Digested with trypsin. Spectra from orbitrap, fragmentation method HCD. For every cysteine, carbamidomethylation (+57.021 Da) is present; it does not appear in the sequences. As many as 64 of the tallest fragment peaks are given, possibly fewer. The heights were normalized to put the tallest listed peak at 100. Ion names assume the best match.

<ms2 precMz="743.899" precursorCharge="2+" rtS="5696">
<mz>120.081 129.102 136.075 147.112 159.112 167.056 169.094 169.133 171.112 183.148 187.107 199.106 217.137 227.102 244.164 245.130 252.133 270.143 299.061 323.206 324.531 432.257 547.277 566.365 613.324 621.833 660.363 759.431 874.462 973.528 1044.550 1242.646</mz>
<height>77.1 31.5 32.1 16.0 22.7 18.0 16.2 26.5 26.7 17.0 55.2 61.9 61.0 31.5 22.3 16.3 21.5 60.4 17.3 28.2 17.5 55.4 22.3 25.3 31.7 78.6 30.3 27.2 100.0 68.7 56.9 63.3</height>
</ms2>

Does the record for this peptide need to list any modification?
No modifications to list.

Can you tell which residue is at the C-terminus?
R = arginine.

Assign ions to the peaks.
171.112 -> internal AV; 199.106 -> internal PT; 217.137 -> a2; 245.130 -> b2; 252.133 -> internal PTA-H2O; 270.143 -> internal PTA; 432.257 -> y4; 547.277 -> y5; 613.324 -> y12-NH3++; 621.833 -> y12++; 660.363 -> y6; 759.431 -> y7; 874.462 -> y8; 973.528 -> y9; 1044.550 -> y10; 1242.646 -> y12

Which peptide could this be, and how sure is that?
IMPTAVDVLDSIGR [near certain, 99%]